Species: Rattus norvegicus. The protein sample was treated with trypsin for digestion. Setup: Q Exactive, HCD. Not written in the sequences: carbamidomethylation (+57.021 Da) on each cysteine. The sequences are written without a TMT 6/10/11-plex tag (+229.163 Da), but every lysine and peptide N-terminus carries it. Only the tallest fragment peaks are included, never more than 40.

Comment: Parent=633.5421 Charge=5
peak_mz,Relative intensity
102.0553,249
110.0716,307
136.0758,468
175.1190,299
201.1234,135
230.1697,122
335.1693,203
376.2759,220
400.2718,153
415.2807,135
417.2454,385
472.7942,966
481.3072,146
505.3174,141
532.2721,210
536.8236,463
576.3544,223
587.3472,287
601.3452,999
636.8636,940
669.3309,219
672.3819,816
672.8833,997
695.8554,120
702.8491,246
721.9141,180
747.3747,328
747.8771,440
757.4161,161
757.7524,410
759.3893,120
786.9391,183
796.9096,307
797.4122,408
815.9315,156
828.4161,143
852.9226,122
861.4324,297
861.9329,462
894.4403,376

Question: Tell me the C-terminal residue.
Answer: R, that is, arginine.

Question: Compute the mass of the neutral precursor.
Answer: Mass (neutral) 3162.674 Da, computed as (m/z − 1.00728) × 5.

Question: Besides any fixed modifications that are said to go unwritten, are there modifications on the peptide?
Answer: Modifications to report: none.

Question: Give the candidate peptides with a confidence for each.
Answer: KEIDQEAAVEVSQLRDPQHDLER, probability 99%

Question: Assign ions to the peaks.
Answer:
175.1190 → y1
417.2454 → y3
532.2721 → y4
669.3309 → y5
335.1693 → y5(2+)
894.4403 → y7
747.3747 → y12(2+)
796.9096 → y13(2+)
861.4324 → y14(2+)
415.2807 → b3(2+)
472.7942 → b4(2+)
536.8236 → b5(2+)
601.3452 → b6(2+)
636.8636 → b7(2+)
672.3819 → b8(2+)
721.9141 → b9(2+)
757.4161 → b16(3+)
852.9226 → y14-NH3(2+)
102.0553 → imm. E
110.0716 → imm. H
230.1697 → whole tag
672.8833 → b8(2+) M+1
747.8771 → y12(2+) M+1
757.7524 → b16(3+) M+1
797.4122 → y13(2+) M+1
861.9329 → y14(2+) M+1

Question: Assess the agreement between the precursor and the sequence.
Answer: Using the theoretical m/z of 633.5408, one obtains an error of +2.1 ppm.

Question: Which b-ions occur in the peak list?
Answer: b3, b4, b5, b6, b7, b8, b9 and b16.